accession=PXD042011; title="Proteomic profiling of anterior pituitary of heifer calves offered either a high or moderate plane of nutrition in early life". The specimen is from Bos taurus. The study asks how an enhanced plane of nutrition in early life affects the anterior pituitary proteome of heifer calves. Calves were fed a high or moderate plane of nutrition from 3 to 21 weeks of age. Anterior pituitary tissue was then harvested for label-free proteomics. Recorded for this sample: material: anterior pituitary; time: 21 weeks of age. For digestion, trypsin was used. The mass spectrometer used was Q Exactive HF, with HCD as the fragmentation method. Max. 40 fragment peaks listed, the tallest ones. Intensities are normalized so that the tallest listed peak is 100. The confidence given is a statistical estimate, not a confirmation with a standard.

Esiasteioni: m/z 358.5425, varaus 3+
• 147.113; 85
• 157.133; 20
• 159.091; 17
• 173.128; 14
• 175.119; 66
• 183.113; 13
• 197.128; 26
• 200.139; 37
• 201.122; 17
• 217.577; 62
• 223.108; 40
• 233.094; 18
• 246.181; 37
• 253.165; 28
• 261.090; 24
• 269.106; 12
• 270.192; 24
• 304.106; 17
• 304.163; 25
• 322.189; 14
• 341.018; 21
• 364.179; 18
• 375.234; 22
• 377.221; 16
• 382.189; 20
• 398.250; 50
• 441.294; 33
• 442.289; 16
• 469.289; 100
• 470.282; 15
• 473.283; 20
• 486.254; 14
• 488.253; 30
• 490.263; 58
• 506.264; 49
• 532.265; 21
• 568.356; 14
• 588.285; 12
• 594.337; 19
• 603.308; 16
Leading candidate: LRQAVEMVK (confidence 0.99)
Modified residues: none; Calculated monoisotopic mass: 1072.6063 Da; Precursor mass error: -0.6 ppm; Intensity explained: 40%; Bond coverage: 7 of 8; Source protein: Heat shock 70 kDa protein 13 (HSPA13, Q2TBX4); Location: 288-296
Peak assignments: 147.113 -> y1 | 246.181 -> y2 | 377.221 -> y3 | 506.264 -> y4 | 270.192 -> b2 | 398.250 -> b3 | 469.289 -> b4 | 568.356 -> b5 | 488.253 -> y4-H2O | 253.165 -> b2-NH3 | 441.294 -> a4